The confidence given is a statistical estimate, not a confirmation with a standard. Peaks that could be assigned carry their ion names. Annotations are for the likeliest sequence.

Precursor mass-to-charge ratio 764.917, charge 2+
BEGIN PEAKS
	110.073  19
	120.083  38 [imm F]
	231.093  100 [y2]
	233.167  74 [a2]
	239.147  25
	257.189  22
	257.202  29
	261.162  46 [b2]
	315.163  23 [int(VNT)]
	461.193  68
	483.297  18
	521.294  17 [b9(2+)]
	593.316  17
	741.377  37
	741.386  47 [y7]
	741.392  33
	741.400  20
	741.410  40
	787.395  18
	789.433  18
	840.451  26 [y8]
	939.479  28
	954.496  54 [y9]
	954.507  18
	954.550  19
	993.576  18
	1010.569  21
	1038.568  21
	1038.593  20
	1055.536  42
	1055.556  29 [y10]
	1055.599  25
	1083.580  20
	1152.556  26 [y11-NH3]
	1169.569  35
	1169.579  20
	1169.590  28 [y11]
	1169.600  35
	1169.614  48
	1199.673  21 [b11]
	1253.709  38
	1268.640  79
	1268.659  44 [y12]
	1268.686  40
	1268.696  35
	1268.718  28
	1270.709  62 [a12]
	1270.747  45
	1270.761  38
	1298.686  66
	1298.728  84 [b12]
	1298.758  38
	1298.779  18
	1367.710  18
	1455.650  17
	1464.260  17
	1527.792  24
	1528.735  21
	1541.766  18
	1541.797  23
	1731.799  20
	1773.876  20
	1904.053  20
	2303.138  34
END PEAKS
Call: FIVNTNVPRASVPD, 99%
Mods: none
Formula: C68H109N19O21
Organism: Homo sapiens

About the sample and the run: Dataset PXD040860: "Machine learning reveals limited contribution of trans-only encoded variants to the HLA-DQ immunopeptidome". Origin (species): Homo sapiens. Experimental condition: run type: fraction series; strain: IHW09100; material: HLA-homozygous B lymphoblastoid cells; medium: RPMI with 15% fetal bovine serum and sodium pyruvate; extract: HLA-DQ-bound peptides (SPVL3 antibody affinity eluate); fraction: RP-HPLC fraction 21. Undigested sample; no protease applied. The instrument used was TripleTOF 5600.